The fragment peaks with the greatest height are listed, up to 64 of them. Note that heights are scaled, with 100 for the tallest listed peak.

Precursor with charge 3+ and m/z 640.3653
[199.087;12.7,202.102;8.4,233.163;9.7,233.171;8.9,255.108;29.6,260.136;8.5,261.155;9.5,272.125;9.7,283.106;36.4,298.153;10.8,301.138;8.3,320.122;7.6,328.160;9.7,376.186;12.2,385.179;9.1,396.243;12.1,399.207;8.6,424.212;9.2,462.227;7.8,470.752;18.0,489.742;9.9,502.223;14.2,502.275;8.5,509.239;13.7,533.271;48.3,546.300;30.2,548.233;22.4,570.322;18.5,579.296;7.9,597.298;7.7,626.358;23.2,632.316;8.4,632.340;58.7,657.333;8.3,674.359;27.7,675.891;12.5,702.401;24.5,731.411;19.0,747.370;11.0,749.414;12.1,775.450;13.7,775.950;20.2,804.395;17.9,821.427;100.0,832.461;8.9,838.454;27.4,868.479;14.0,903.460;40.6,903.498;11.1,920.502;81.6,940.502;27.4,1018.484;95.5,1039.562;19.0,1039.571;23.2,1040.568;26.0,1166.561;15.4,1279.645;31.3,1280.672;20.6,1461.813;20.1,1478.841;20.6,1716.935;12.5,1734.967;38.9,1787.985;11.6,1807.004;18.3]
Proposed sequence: LAANAQVLVVTHSAQVAAR (confidence 0.99)
Mods: none
Molecular formula: C83H143N27O25
Theoretical neutral mass: 1918.0748 Da
Mass error: -0.4 ppm
Matched intensity: 32%
Backbone bonds with an ion: 10 of 18
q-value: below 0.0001
Source protein: DNA repair protein RecN (CCNA_02062, A0A0H3C835)
Position in protein: 493-511
Species: Caulobacter vibrioides
Order not fixed by the main ion series: L8-V9, T11-H12, S13-R19
Annotation:
[199.087;12.7 = n/a,202.102;8.4 = n/a,233.163;9.7 = n/a,233.171;8.9 = n/a,255.108;29.6 = n/a,260.136;8.5 = n/a,261.155;9.5 = n/a,272.125;9.7 = n/a,283.106;36.4 = n/a,298.153;10.8 = n/a,301.138;8.3 = n/a,320.122;7.6 = n/a,328.160;9.7 = AANA internal,376.186;12.2 = n/a,385.179;9.1 = ANAQ internal,396.243;12.1 = n/a,399.207;8.6 = n/a,424.212;9.2 = b5-17,462.227;7.8 = n/a,470.752;18.0 = y9^2,489.742;9.9 = n/a,502.223;14.2 = n/a,502.275;8.5 = n/a,509.239;13.7 = n/a,533.271;48.3 = n/a,546.300;30.2 = n/a,548.233;22.4 = n/a,570.322;18.5 = n/a,579.296;7.9 = n/a,597.298;7.7 = n/a,626.358;23.2 = y12^2,632.316;8.4 = n/a,632.340;58.7 = n/a,657.333;8.3 = n/a,674.359;27.7 = n/a,675.891;12.5 = y13^2,702.401;24.5 = y7,731.411;19.0 = y14-17^2,747.370;11.0 = n/a,749.414;12.1 = n/a,775.450;13.7 = y15^2,775.950;20.2 = y15^2 isotope,804.395;17.9 = n/a,821.427;100.0 = y8-18,832.461;8.9 = y16^2,838.454;27.4 = n/a,868.479;14.0 = n/a,903.460;40.6 = n/a,903.498;11.1 = y18^2,920.502;81.6 = n/a,940.502;27.4 = y9,1018.484;95.5 = n/a,1039.562;19.0 = y10,1039.571;23.2 = n/a,1040.568;26.0 = n/a,1166.561;15.4 = n/a,1279.645;31.3 = n/a,1280.672;20.6 = n/a,1461.813;20.1 = y14-17,1478.841;20.6 = y14,1716.935;12.5 = y17-18,1734.967;38.9 = y17,1787.985;11.6 = y18-18,1807.004;18.3 = n/a]
Looks chimeric with: LFDGDVVAEASR, 2+, precursor 639.82. Ions: b3 376.186, y4 462.227, b5 548.233, y6 632.340, y10 1018.484

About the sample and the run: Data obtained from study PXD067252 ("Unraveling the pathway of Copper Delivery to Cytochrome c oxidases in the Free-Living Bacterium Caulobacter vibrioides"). The sample analysed here came from Caulobacter vibrioides NA1000. Digestion enzyme: trypsin. Acquired on timsTOF Pro.